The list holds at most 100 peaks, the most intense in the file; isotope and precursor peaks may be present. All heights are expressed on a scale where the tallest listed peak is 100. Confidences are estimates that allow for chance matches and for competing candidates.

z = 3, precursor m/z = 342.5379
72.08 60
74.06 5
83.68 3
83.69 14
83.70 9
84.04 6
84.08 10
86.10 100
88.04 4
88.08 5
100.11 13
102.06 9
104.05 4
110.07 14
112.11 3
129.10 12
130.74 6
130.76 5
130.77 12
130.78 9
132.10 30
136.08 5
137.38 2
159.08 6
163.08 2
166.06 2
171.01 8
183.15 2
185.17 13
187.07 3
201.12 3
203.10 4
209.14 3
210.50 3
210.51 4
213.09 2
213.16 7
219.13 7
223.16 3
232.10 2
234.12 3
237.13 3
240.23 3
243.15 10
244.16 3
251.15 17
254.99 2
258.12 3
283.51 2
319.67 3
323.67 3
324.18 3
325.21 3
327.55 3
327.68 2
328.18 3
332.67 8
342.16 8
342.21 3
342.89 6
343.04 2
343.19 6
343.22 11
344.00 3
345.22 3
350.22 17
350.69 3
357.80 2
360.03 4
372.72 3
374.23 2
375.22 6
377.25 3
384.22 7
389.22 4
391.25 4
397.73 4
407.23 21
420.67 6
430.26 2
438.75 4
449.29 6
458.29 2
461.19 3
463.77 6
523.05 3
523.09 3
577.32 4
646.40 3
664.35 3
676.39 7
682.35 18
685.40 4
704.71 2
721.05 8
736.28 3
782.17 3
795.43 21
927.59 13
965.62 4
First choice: VLHVKTESL, confident, 99%
Mods: none; Theoretical neutral mass: 1024.5917 Da; Precursor mass error: +0.2 ppm; Backbone bonds with an ion: 6 of 8; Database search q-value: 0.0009; Organism: Homo sapiens; Precursor neutral mass: 1024.592 Da
Assignments: 72.08 Imm-V; 74.06 Imm-T; 84.04 Imm-E-H2O; 84.08 Imm-K-NH3; 86.10 Imm-L/I; 102.06 Imm-E; 110.07 Imm-H; 132.10 y1; 185.17 a2; 201.12 y2-H2O; 209.14 internal HV-CO; 213.16 b2; 219.13 y2; 223.16 internal LH-CO; 237.13 internal HV; 251.15 internal LH; 350.22 b3; 407.23 y7(2+); 438.75 b8-H2O(2+); 449.29 b4; 463.77 y8(2+); 577.32 y5; 676.39 y6; 795.43 y7-H2O

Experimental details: Origin (species): Homo sapiens. Conditions of this sample: material: lung tumor tissue; clinical group: non-small cell lung carcinoma; extract: MHC class I immunoprecipitation (W6/32), eluted peptides. The spectra come from peptides that were not subjected to protease digestion. Instrument for these spectra: orbitrap.